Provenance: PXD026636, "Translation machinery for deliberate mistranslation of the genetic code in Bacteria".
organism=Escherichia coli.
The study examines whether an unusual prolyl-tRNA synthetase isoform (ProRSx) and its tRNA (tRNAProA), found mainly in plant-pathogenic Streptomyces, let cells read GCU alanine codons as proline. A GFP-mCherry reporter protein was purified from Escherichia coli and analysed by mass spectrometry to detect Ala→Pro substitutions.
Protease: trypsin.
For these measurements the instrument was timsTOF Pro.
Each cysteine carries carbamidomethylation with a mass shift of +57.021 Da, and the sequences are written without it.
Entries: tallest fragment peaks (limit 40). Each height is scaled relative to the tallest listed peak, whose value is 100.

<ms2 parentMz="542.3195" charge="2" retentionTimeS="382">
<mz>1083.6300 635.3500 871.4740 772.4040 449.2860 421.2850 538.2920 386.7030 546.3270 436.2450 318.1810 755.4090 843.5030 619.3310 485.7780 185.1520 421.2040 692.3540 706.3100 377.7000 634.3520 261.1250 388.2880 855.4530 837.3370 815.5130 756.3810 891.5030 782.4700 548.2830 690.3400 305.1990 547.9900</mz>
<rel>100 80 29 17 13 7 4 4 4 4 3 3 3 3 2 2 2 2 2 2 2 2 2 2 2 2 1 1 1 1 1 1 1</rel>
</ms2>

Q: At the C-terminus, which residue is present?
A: Arginine, i.e. R.

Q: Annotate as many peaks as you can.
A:
y4: 538.2920
y5: 635.3500
y5(2+): 318.1810
y6: 772.4040
y6(2+): 386.7030
y7: 871.4740
y7(2+): 436.2450
y8(2+): 485.7780
b4: 449.2860
y6-18(2+): 377.7000
b8-18: 891.5030
prec: 1083.6300
PY internal: 261.1250

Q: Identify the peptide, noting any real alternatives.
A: LVVHPYTVR [secure, 99%]

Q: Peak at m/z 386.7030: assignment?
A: The signal at m/z 386.7030 is annotated y6(2+): the last 6 residues (HPYTVR), charge 2+.